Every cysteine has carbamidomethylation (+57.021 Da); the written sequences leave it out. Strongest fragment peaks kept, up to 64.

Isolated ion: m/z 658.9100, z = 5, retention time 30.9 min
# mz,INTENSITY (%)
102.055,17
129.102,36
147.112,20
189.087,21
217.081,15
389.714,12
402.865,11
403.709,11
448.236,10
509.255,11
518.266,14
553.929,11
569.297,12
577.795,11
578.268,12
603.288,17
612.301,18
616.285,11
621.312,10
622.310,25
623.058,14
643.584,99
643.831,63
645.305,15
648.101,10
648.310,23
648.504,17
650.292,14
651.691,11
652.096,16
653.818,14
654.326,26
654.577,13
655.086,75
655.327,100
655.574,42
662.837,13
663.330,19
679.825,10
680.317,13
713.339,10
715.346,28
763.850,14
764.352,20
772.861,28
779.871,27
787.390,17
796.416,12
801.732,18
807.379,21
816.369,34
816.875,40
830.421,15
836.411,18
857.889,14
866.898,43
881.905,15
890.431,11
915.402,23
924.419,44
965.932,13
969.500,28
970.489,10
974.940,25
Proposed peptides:
* ENKHTTIAASTSTTDTSDAN[Deamidated]HHPTTEHEKK [fairly high, 85%]
* something unlisted [very low, 15%]
Modifications: deamidation on N20
Calculated monoisotopic mass: 3289.5083 Da
Precursor mass error: +1.6 ppm
Assigned peaks: y16++ = 924.419; y15++ = 866.898; y14++ iso1 = 816.875; y1-H2O = 129.102; y14++ = 816.369; y8 = 969.500; y12++ = 715.346; y13++ = 772.861; b15++ = 779.871; y10++ = 622.310; y17++ = 974.940; y16-H2O++ = 915.402; y14-H2O++ = 807.379; internal-ST = 189.087; y1 = 147.112; y13-NH3++ = 764.352; b13-NH3++ = 663.330; b12-H2O++ = 612.301; a1 = 102.055; internal-TD = 217.081; b10-H2O++ = 518.266; y15-H2O++ = 857.889; y17+++ = 650.292; y13-H2O++ = 763.850; b13-H2O++ = 662.837; y17-H2O++ = 965.932; y15+++ = 578.268; b4 = 509.255; b7-H2O++ = 403.709; b16+++ = 553.929; b11++ = 577.795; b8++ = 448.236; y11++ = 679.825; b12++ = 621.312

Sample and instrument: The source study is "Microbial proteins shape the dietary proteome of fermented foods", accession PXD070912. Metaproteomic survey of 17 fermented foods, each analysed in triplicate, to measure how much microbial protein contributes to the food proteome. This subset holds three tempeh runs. Conditions of this sample: material: tempeh; extract: SDS lysate, S-Trap tryptic peptides. The proteins were cleaved with trypsin. Instrument: Orbitrap Exploris 480; fragmentation: HCD.